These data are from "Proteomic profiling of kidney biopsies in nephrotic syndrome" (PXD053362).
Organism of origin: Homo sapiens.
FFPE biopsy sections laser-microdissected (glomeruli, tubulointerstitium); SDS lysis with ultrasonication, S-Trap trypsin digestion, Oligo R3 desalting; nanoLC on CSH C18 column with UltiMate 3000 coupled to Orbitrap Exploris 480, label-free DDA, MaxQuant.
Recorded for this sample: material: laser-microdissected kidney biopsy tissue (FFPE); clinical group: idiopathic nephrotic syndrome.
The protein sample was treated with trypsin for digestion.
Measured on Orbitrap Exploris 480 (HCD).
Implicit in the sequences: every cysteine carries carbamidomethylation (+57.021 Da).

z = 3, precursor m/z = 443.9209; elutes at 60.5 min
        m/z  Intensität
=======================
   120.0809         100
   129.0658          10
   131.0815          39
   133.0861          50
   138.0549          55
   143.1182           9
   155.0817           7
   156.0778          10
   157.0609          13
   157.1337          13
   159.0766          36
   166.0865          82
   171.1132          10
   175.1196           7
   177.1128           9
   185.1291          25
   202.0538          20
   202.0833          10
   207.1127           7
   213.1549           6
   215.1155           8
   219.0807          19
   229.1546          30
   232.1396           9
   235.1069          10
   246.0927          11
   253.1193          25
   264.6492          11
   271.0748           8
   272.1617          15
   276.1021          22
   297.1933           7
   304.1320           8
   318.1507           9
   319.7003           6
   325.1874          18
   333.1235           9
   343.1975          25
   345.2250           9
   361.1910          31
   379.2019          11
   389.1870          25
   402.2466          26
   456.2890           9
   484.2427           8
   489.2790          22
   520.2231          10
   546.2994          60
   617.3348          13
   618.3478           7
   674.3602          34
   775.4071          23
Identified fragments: 131.0815 a(2), 159.0766 b(2), 175.1196 y(1), 202.0833 internal GSG, 215.1155 y(2)-NH3, 232.1396 y(2), 264.6492 y(6)-H2O²⁺, 272.1617 b(3), 325.1874 b(4)-H2O, 343.1975 b(4), 345.2250 y(3), 379.2019 y(9)-H2O²⁺, 402.2466 y(4), 489.2790 y(5), 546.2994 y(6), 617.3348 y(7), 674.3602 y(8), 775.4071 y(9)
Rank 1: SALALVTGAGSGIGR [secure]
Error: -0.3 ppm
Intensity explained: 35%
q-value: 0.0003
Residues the ladder does not order: S1-A2, L5-V6